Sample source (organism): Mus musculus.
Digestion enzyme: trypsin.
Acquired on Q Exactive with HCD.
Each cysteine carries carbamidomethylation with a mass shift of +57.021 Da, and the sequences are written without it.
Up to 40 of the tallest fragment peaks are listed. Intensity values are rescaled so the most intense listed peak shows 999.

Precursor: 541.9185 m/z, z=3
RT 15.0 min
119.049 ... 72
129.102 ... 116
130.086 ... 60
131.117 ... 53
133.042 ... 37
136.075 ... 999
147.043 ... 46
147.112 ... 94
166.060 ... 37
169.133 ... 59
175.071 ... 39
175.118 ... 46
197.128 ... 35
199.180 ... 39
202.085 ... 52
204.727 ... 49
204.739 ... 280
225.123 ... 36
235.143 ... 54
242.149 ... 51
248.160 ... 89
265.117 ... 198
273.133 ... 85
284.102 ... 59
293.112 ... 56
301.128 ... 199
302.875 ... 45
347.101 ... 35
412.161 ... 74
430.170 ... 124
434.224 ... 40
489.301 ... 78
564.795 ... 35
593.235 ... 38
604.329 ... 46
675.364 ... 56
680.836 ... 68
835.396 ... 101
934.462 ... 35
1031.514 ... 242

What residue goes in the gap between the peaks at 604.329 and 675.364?
The difference is 71.035, which corresponds to alanine (A), residue mass 71.037.

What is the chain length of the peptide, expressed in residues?
It has 13 residues.

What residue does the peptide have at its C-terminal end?
Lysine, symbol K.

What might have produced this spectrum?
  YEYHPVCADLQTK - 98%

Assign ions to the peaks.
129.102: y1-H2O; 130.086: y1-NH3; 133.042: immonium C(cam); 136.075: immonium Y; 147.112: y1; 169.133: int PV-CO; 197.128: int PV; 242.149: int LQ; 248.160: y2; 265.117: a2; 273.133: int YH-CO; 293.112: b2; 301.128: int YH; 347.101: int CAD; 412.161: int EYH-H2O; 430.170: int EYH; 489.301: y4; 593.235: b4; 604.329: y5; 675.364: y6; 835.396: y7; 934.462: y8; 1031.514: y9

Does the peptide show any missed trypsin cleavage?
Missed sites: 0.

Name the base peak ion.
m/z: 136.075 | Ion: immonium Y | Description: the immonium ion of tyrosine